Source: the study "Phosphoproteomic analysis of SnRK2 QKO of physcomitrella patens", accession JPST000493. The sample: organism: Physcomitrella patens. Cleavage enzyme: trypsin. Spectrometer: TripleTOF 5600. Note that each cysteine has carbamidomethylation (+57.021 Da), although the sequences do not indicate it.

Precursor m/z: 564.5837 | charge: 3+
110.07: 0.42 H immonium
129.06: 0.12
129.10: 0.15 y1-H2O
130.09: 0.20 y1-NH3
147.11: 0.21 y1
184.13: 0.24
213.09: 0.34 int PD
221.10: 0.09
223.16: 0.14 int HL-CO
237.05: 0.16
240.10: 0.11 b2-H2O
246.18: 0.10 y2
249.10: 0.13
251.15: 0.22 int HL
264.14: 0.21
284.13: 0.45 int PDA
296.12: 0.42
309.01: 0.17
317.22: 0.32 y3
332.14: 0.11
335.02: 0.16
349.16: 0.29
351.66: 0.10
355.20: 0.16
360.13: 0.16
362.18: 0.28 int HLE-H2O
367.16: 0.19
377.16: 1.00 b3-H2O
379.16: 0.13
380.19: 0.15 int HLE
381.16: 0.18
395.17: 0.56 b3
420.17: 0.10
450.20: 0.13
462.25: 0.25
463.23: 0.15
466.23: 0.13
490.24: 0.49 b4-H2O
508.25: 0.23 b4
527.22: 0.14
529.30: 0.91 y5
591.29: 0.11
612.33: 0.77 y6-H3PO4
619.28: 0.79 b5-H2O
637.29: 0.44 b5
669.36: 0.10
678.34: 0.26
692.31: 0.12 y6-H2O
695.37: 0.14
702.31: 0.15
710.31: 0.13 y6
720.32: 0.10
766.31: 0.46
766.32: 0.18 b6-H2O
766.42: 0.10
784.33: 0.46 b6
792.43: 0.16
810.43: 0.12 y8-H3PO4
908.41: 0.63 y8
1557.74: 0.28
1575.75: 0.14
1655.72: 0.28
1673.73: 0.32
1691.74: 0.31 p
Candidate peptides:
1. EQHLEM(ox)PTT(ph)PDAVK (very strong)
Calculated monoisotopic mass: 1690.7274 Da
Mass error: +1.1 ppm
Explained intensity: 61%
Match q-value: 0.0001